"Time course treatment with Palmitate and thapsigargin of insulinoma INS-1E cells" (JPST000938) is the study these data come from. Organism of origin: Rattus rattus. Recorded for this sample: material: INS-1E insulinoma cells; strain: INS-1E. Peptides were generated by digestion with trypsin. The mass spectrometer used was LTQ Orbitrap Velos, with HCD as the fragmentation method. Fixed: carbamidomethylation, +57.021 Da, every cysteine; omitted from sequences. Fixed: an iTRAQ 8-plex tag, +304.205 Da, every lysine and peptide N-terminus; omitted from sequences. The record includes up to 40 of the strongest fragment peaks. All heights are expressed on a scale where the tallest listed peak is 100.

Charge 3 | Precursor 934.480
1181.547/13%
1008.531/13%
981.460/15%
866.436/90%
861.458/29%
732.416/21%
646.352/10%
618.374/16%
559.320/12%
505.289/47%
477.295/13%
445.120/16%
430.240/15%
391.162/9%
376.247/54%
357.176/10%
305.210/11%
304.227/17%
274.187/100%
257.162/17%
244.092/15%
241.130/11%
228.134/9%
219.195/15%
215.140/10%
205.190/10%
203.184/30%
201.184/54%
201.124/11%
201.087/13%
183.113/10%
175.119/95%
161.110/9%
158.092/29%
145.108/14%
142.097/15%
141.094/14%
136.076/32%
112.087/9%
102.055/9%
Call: AELNEFLTRELAEDGYSGVEVR (confidence 99%)
Calculated monoisotopic mass: 2800.4186 Da
Backbone bonds with an ion: 13 of 21
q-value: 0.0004
Neutral mass: 2800.418 Da
Residues the ladder does not order: L7-L11, A12-E13, G15-Y16, G18-E20
Ions assigned: [(175.119, "y1"), (274.187, "y2"), (559.320, "y5"), (646.352, "y6"), (866.436, "y8"), (981.460, "y9"), (1181.547, "y11"), (376.247, "b1"), (505.289, "b2"), (618.374, "b3"), (732.416, "b4"), (861.458, "b5"), (1008.531, "b6"), (158.092, "y1-NH3"), (257.162, "y2-NH3"), (477.295, "a2"), (201.087, "internal AE"), (215.140, "internal LT"), (228.134, "internal LN"), (244.092, "internal NE"), (357.176, "internal ELN"), (391.162, "internal NEF"), (102.055, "imm(E)"), (112.087, "imm(R-NH3)"), (136.076, "imm(Y)"), (305.210, "cleaved tag")]